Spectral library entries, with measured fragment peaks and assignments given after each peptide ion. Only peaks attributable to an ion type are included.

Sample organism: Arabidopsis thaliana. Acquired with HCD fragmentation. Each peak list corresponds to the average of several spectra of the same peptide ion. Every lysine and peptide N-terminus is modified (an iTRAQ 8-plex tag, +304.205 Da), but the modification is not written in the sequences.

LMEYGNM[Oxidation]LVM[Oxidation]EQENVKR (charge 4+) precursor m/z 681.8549
	m/z 101.071; i 12; assignment imm(Q)
	m/z 102.055; i 14; assignment imm(E)
	m/z 104.053; i 11; assignment imm(M)
	m/z 136.075; i 100; assignment imm(Y)
	m/z 175.119; i 56; assignment y1
	m/z 305.209; i 19; assignment whole tag
	m/z 390.299; i 9; assignment a1
	m/z 418.293; i 86; assignment b1
	m/z 539.315; i 11; assignment y6++
	m/z 549.332; i 38; assignment b2
	m/z 603.838; i 11; assignment y7++
	m/z 650.372; i 8; assignment a3
	m/z 678.375; i 61; assignment b3
	m/z 841.440; i 11; assignment b4
	m/z 898.461; i 13; assignment b5
	m/z 1012.500; i 20; assignment b6
Certainty: 99%